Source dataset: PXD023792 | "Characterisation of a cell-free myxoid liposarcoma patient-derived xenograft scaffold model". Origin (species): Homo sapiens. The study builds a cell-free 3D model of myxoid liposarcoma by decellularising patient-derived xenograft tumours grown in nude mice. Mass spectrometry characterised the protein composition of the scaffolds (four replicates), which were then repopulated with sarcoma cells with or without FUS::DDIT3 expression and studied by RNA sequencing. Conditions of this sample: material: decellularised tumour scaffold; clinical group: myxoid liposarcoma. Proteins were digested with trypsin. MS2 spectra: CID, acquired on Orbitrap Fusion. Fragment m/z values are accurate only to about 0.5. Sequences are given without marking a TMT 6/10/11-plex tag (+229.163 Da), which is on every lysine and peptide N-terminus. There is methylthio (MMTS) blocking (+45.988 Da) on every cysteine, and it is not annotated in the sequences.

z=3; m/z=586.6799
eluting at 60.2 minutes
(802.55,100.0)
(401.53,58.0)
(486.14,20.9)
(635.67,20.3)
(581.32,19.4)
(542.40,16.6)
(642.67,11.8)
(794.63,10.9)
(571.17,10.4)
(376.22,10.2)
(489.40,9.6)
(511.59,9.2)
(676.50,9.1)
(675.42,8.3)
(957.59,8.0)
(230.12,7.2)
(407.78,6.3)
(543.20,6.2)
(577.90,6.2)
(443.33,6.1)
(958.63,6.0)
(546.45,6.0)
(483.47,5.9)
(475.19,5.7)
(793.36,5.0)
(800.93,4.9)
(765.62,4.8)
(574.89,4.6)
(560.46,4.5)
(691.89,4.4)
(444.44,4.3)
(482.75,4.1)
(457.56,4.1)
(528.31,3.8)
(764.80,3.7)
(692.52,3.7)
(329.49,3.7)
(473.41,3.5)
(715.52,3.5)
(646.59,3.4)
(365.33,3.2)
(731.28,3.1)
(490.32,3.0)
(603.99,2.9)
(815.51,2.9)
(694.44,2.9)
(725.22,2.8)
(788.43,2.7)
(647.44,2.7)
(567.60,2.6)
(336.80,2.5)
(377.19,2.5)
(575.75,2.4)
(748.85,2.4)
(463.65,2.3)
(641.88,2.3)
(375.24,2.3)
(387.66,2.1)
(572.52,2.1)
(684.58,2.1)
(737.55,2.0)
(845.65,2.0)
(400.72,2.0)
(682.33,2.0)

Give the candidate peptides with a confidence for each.
#1 VKDYGCIVK, probability 95%

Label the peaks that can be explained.
y1 at 376.22; y4 at 737.55; y5 at 794.63; y6 at 957.59; y8^2+ at 715.52; b3^2+ at 401.53; b5^2+ at 511.59; b7^2+ at 642.67; y1 M+1 at 377.19; y6 M+1 at 958.63

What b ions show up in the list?
b3, b5 and b7.

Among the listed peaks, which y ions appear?
y1, y4, y5, y6 and y8.

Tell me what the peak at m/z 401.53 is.
Peak m/z 401.53 -> b3^2+: the first 3 residues (VKD), charge 2+.

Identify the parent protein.
Protein RRP5 homolog (PDCD11, Q14690), residues 552 to 560.